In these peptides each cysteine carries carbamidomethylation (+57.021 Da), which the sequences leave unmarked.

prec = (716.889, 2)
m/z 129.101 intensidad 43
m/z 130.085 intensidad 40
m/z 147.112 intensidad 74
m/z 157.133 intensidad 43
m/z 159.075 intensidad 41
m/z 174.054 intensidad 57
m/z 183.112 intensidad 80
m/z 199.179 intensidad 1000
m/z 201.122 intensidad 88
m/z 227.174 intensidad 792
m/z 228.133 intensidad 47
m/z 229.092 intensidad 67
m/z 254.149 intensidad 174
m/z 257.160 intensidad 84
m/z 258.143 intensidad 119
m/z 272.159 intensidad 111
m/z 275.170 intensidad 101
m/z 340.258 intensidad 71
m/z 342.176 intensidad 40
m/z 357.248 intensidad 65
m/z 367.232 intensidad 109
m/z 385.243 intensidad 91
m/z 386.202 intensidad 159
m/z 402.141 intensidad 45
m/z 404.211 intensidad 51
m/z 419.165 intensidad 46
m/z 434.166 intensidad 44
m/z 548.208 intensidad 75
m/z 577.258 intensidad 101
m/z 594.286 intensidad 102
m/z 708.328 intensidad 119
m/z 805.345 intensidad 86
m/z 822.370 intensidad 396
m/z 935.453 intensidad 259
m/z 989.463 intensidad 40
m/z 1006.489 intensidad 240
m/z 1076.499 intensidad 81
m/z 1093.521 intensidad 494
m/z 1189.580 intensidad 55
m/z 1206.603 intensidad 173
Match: LLLSAINNW[+3.9949]EQK
Chance of being right: 0.90
PTMs: oxidation to kynurenine on W9 | Elemental formula: C64H105N17O20 | Calculated mass: 1431.7722 Da | Intensity explained: 95% | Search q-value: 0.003 | Protein: Large ribosomal subunit protein uL22 (rplV, A5FMZ5) | Residues: 67-78 | Species: Flavobacterium johnsoniae | Observed mass: 1431.763 Da | Stretches of unproven order: none
Annotation:
m/z 129.101 intensidad 43 (y1-H2O+)
m/z 130.085 intensidad 40 (y1-NH3+)
m/z 147.112 intensidad 74 (y1+)
m/z 157.133 intensidad 43 (unknown)
m/z 159.075 intensidad 41 (int. SA)
m/z 174.054 intensidad 57 (unknown)
m/z 183.112 intensidad 80 (int. LS-H2O)
m/z 199.179 intensidad 1000 (a2+)
m/z 201.122 intensidad 88 (int. LS)
m/z 227.174 intensidad 792 (b2+)
m/z 228.133 intensidad 47 (int. IN)
m/z 229.092 intensidad 67 (int. NN)
m/z 254.149 intensidad 174 (int. LSA-H2O)
m/z 257.160 intensidad 84 (y2-H2O+)
m/z 258.143 intensidad 119 (y2-NH3+)
m/z 272.159 intensidad 111 (int. LSA)
m/z 275.170 intensidad 101 (y2+)
m/z 340.258 intensidad 71 (b3+)
m/z 342.176 intensidad 40 (int. INN)
m/z 357.248 intensidad 65 (unknown)
m/z 367.232 intensidad 109 (unknown)
m/z 385.243 intensidad 91 (int. LLSA)
m/z 386.202 intensidad 159 (y3-H2O+)
m/z 402.141 intensidad 45 (unknown)
m/z 404.211 intensidad 51 (y3+)
m/z 419.165 intensidad 46 (int. NNW[+3.9949])
m/z 434.166 intensidad 44 (int. NW[+3.9949]E)
m/z 548.208 intensidad 75 (int. NNW[+3.9949]E)
m/z 577.258 intensidad 101 (y4-NH3+)
m/z 594.286 intensidad 102 (y4+)
m/z 708.328 intensidad 119 (y5+)
m/z 805.345 intensidad 86 (y6-NH3+)
m/z 822.370 intensidad 396 (y6+)
m/z 935.453 intensidad 259 (y7+)
m/z 989.463 intensidad 40 (y8-NH3+)
m/z 1006.489 intensidad 240 (y8+)
m/z 1076.499 intensidad 81 (y9-NH3+)
m/z 1093.521 intensidad 494 (y9+)
m/z 1189.580 intensidad 55 (y10-NH3+)
m/z 1206.603 intensidad 173 (y10+)

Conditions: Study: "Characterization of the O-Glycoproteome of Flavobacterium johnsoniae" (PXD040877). Sample source (organism): Flavobacterium johnsoniae UW101. Conditions of this sample: strain: UW101; material: soluble fraction; extract: SDS-PAGE gel bands, trypsin digest. The proteins were cleaved with trypsin. Data were collected on Orbitrap Fusion Lumos.